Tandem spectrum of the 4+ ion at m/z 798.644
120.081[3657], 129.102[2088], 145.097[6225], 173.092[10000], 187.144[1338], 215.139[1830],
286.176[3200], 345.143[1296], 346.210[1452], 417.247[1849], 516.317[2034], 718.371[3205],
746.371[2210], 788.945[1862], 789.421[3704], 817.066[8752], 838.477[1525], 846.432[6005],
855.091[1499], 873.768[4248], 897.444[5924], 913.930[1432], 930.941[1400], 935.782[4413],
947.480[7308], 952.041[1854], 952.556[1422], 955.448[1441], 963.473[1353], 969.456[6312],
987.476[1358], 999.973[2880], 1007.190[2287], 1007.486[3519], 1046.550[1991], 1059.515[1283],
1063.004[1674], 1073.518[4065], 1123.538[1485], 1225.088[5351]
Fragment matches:
145.10: y3(2+)
346.21: y4
417.25: y5
516.32: y6
718.37: y8
789.42: y9
846.43: y10
947.48: y11
1046.55: y12
746.37: y23(3+)
1225.09: y25(2+)
817.07: y25(3+)
873.77: y27(3+)
897.44: y28(3+)
935.78: y29(3+)
969.46: y30(3+)
173.09: b2
286.18: b3
913.93: b18(2+)
999.97: b20(2+)
1073.52: b21(2+)
129.10: y1-H2O
955.45: b19-H2O(2+)
187.14: int LT-CO
215.14: int LT
345.14: int TDAG
120.08: imm F
Candidate: TALTDAGLPDIGEHLVGQTAFVTGASDVAGAAK, carrying a calcium ion in place of two protons (+37.947 Da) at an undetermined site
Confidence in the match: 90%
From protein: Large ribosomal subunit protein uL10 (rplJ, B2UQY4)
Observed mass: 3190.547 Da

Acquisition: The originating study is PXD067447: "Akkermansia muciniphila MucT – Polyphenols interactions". Sample source (organism): Akkermansia muciniphila ATCC BAA-835. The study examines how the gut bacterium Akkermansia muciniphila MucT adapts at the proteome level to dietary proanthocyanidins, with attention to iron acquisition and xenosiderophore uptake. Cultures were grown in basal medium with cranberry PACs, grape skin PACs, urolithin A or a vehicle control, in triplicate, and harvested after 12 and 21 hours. Conditions of this sample: strain: MucT (ATCC BAA-835); material: cells; medium: basal medium; treatment: vehicle control; time: 12 h. Enzyme used for proteolysis: trypsin. Precursors were fragmented using HCD; instrument: Orbitrap Exploris 480.